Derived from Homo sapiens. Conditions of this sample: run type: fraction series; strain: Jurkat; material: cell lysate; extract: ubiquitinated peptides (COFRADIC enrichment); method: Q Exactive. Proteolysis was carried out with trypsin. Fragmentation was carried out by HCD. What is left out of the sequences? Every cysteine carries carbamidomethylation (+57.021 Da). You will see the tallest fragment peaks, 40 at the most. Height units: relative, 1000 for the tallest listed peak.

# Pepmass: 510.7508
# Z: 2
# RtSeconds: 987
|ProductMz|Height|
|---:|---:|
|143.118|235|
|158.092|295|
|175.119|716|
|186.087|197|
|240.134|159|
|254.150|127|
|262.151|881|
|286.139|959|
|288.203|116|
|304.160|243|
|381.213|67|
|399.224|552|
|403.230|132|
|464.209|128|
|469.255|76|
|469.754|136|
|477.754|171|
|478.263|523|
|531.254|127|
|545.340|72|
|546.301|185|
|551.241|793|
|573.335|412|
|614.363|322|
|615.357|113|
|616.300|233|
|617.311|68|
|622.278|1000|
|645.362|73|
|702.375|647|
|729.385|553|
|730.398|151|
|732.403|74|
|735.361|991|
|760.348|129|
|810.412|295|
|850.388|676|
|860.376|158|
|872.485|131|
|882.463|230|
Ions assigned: 143.12 a1; 158.09 y1-NH3; 175.12 y1; 262.15 y2; 286.14 b2; 381.21 b3-H2O; 399.22 b3; 464.21 y4; 551.24 y5; 622.28 y6; 735.36 y7; 850.39 y8
Peptide: (+42.01)-KDLASSDSR (0.99)
Mods: acetylation on the N-terminus | Chemical formula: C40H69N13O18 | Calculated monoisotopic mass: 1019.4884 Da | Precursor error: -1.3 ppm | Bonds covered: 7 of 8 | Precursor neutral mass: 1019.487 Da | Order taken from the database: S6-D7